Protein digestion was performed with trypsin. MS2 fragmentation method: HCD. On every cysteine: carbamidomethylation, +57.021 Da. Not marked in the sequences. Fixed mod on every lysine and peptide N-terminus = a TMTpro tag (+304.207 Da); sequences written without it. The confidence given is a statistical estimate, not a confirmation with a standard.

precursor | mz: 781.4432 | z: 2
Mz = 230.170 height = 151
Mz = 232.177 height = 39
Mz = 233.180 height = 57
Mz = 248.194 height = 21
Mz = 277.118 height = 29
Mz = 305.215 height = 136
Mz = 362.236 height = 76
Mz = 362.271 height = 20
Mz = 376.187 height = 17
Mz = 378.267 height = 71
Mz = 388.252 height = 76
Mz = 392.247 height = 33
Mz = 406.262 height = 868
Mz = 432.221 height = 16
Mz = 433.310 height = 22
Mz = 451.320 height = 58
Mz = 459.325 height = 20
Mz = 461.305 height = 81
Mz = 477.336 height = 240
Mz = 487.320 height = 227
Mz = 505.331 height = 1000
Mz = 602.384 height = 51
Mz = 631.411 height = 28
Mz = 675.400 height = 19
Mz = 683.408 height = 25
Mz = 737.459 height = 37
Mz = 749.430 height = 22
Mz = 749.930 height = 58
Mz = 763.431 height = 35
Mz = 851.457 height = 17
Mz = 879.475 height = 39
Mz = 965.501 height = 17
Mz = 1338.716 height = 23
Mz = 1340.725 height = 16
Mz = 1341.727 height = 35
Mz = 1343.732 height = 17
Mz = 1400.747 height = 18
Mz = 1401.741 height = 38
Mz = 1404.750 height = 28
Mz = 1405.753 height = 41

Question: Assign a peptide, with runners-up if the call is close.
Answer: SLSTADMTK, very strong, 99%

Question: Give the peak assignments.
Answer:
505.331: b2
477.336: a2
487.320: b2-H2O
305.215: tag ion
451.320: y1
879.475: b6
392.247: b1
683.408: y3
433.310: y1-H2O
675.400: b4-H2O
851.457: y5-H2O

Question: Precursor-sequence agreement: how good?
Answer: The calculated value is m/z 781.4412, and the resulting error is +2.6 ppm.

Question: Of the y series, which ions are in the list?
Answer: y1 and y3.

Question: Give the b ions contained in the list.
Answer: b1, b2 and b6.

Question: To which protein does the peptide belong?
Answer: Cytosol aminopeptidase (LAP3, P28838, Homo sapiens), residues 26 to 34.